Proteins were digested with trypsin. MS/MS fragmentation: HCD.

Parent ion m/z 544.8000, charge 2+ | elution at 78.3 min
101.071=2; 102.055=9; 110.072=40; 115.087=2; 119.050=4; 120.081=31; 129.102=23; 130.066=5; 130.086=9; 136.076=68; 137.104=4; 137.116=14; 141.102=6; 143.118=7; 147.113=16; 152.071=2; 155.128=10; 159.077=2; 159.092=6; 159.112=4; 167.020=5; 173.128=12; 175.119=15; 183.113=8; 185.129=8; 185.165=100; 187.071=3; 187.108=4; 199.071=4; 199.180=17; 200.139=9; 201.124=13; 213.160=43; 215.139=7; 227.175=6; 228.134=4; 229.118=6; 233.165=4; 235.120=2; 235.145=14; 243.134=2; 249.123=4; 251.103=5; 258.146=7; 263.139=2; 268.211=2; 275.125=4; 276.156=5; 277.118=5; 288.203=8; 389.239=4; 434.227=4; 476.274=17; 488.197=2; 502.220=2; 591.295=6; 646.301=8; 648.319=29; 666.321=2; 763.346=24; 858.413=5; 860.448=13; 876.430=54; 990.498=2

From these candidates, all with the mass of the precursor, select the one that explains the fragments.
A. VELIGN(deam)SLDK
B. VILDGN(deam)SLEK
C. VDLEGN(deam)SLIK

It is B, VILDGN(deam)SLEK.

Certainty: strong
Explained peaks:
* 102.055 = E immonium
* 129.102 = y(1)-H2O
* 130.086 = y(1)-NH3
* 147.113 = y(1)
* 173.128 = internal-SL-CO
* 183.113 = internal-SL-H2O
* 185.165 = a(2)
* 199.180 = internal-IL-CO
* 201.124 = internal-SL
* 213.160 = b(2)
* 215.139 = internal-LE-CO
* 227.175 = internal-IL
* 229.118 = internal-LD
* 243.134 = internal-LE
* 258.146 = y(2)-H2O
* 276.156 = y(2)
* 389.239 = y(3)
* 476.274 = y(4)
* 591.295 = y(5)
* 648.319 = y(6)
* 763.346 = y(7)
* 858.413 = y(8)-H2O
* 876.430 = y(8)